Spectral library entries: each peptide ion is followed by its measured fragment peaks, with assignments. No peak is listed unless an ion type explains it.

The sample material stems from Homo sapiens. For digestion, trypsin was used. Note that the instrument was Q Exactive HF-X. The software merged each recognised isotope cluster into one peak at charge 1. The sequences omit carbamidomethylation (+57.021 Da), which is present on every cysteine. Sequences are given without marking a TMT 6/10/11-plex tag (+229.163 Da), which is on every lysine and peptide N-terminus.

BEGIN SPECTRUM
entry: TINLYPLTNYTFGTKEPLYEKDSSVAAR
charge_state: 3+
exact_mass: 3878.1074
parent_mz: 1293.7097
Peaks
136.076 ... 109 = imm(Y)
175.119 ... 287 = y1
228.135 ... 98 = internal IN
230.171 ... 803 = intact tag
303.224 ... 196 = a1
317.194 ... 82 = y3
331.218 ... 668 = b1
416.308 ... 164 = a2
444.303 ... 365 = b2
530.351 ... 98 = a3
558.346 ... 999 = b3
590.327 ... 842 = y6
643.435 ... 404 = a4
671.430 ... 934 = b4
705.354 ... 81 = y7
806.500 ... 290 = a5
834.494 ... 898 = b5
1062.613 ... 183 = y8
1191.656 ... 85 = y9
1354.720 ... 107 = y10
1564.856 ... 531 = y12
1693.899 ... 115 = y13
2209.227 ... 181 = y16
2315.273 ... 128 = b16
2356.295 ... 130 = y17
2457.336 ... 117 = y18
2620.406 ... 86 = y19
2835.499 ... 88 = y21
3028.615 ... 171 = y23-NH3
3045.635 ... 624 = y23
3289.794 ... 87 = b22
END SPECTRUM
Estimated probability: 99%

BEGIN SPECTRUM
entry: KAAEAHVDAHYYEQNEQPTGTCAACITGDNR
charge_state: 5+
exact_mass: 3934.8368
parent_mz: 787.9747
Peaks
101.071 ... 125 = imm(Q)
110.072 ... 213 = imm(H)
133.043 ... 169 = imm(C(cam))
232.076 ... 87 = internal CA
289.163 ... 646 = y2
429.778 ... 131 = b4(2+)
461.211 ... 207 = y4
562.259 ... 468 = y5
675.342 ... 182 = y6
835.375 ... 393 = y7
906.413 ... 324 = y8
929.585 ... 92 = b5
977.450 ... 233 = y9
1066.643 ... 281 = b6
1137.480 ... 125 = y10
1165.712 ... 113 = b7
1280.741 ... 819 = b8
1295.551 ... 86 = y12
1351.777 ... 422 = b9
1460.842 ... 858 = a10
1488.837 ... 814 = b10
1493.651 ... 137 = y14
1623.903 ... 222 = a11
1651.900 ... 720 = b11
1814.965 ... 359 = b12
1944.007 ... 832 = b13
2044.072 ... 149 = a14
2054.054 ... 90 = b14-H2O
2072.067 ... 619 = b14
2158.118 ... 101 = a15
2169.088 ... 142 = b15-NH3
2186.109 ... 604 = b15
2298.133 ... 101 = b16-NH3
2315.154 ... 999 = b16
2426.191 ... 141 = b17-NH3
2443.207 ... 767 = b17
END SPECTRUM
Estimated probability: 99%

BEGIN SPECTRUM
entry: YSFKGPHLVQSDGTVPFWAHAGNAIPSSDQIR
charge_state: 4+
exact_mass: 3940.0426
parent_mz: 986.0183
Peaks
110.071 ... 907 = imm(H)
159.092 ... 453 = imm(W)
175.119 ... 224 = y1
209.104 ... 282 = internal AH
217.134 ... 199 = internal PF-CO
230.171 ... 905 = intact tag
245.129 ... 242 = internal PF
416.263 ... 430 = y3
431.209 ... 167 = internal PFW
802.408 ... 842 = y7
915.493 ... 181 = y8
1157.594 ... 553 = y11
1228.630 ... 469 = y12
1247.734 ... 372 = a7
1275.728 ... 999 = b7
1360.818 ... 273 = a8
1365.690 ... 351 = y13
1388.813 ... 597 = b8
1487.882 ... 482 = b9
1615.941 ... 355 = b10
1818.002 ... 462 = b12
1875.023 ... 232 = b13
1948.073 ... 259 = a14
1958.059 ... 924 = b14-H2O
1976.069 ... 659 = b14
2057.127 ... 390 = b15-H2O
2075.139 ... 661 = b15
2319.259 ... 190 = b17
END SPECTRUM
Estimated probability: 99%